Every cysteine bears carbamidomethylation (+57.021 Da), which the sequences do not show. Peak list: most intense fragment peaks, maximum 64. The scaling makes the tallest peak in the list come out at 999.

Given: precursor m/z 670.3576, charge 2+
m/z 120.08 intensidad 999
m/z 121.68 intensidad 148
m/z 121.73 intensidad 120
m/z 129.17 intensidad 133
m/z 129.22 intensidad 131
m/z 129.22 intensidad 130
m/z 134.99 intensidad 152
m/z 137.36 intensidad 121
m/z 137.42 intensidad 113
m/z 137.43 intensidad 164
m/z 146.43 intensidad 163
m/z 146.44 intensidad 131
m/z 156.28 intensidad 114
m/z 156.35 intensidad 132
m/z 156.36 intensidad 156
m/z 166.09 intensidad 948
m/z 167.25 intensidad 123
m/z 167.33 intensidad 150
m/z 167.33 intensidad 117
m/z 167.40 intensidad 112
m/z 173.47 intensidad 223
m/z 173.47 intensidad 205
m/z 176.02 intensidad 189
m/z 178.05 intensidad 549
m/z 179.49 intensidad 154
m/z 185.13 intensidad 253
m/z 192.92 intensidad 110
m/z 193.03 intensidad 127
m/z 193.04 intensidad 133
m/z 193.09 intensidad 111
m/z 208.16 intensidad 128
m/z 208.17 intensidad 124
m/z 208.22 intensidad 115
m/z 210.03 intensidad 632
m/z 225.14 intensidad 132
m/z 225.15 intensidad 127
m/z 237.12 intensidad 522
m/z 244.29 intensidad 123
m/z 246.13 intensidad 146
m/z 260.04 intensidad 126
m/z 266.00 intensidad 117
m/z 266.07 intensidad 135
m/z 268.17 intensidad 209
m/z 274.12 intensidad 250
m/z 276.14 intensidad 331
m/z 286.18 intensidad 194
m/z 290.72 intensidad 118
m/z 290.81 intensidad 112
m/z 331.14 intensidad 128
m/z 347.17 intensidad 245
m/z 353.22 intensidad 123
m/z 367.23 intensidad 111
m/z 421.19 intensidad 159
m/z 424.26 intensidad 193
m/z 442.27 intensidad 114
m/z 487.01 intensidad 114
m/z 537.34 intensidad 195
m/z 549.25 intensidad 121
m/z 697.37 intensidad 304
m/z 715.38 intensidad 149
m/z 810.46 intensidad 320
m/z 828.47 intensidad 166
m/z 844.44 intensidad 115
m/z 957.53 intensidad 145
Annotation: immonium F = 120.08, y_1 = 166.09, y_2 = 237.12, b_8-H2O = 810.46, b_7-H2O = 697.37, b_2 = 185.13, y_3-H2O = 347.17, b_3-H2O = 268.17, b_6-H2O = 537.34, b_3 = 286.18, b_5-H2O = 424.26, b_8 = 828.47, CLF internal = 421.19, b_7 = 715.38, b_9-H2O = 957.53, GLC internal = 331.14, CLFQ internal = 549.25, b_5 = 442.27, b_4-H2O = 367.23
Candidate: IATVGLCLFQAF (confidence 99%)
Modified residues: only the fixed ones
Chemical formula: C63H98N14O16S
Monoisotopic mass: 1338.7006 Da
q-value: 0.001
Protein's organism: Kuenenia stuttgartiensis
Measured neutral mass: 1338.701 Da

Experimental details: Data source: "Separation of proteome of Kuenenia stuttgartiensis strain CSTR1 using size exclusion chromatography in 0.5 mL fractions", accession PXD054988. Organism(s): Candidatus Kuenenia stuttgartensis. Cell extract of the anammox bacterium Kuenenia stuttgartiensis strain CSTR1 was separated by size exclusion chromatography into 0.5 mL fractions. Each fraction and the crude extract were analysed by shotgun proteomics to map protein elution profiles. The sample: run type: fraction series; strain: CSTR1; material: cell extract; extract: size exclusion fraction F3 (0.5 mL); fraction: F3. Protease: trypsin. Mass spectrometer Orbitrap Fusion, fragmentation HCD.